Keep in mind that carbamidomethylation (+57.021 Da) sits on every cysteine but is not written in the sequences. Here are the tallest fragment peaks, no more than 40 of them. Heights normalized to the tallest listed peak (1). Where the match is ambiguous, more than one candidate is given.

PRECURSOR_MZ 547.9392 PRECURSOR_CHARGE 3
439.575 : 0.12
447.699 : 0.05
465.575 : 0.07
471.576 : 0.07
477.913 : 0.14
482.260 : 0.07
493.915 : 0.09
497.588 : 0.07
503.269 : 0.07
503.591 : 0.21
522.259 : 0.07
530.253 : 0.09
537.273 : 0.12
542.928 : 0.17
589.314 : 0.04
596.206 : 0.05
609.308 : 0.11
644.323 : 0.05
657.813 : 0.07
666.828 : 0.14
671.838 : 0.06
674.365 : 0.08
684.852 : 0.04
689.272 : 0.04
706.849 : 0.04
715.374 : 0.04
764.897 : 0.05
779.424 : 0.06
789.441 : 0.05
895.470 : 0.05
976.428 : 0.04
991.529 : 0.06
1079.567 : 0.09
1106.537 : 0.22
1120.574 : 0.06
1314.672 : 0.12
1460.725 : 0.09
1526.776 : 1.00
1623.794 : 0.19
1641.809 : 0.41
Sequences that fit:
- DPN[+0.9840]HFRPAGLPEKY (prob. 0.95)
Modified residues: deamidation on N3
Calculated monoisotopic mass: 1640.7947 Da
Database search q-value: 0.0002
Residues whose order the peaks leave open: F5-L10, P11-E12
Peaks accounted for: 589.314 y10^2 | 657.813 b12-18^2 | 666.828 b12^2 | 706.849 y12-17^2 | 715.374 y12^2 | 976.428 b9-17 | 1106.537 b10 | 1314.672 y11 | 1460.725 b13 | 1526.776 y13 | 1641.809 parent

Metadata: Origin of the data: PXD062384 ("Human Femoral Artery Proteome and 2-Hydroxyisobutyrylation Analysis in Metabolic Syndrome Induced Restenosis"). The sample analysed here came from Homo sapiens. Cleaved with trypsin. The instrument was timsTOF Pro. Fragment peaks have been charge-reduced to 1+ wherever their charge could be determined.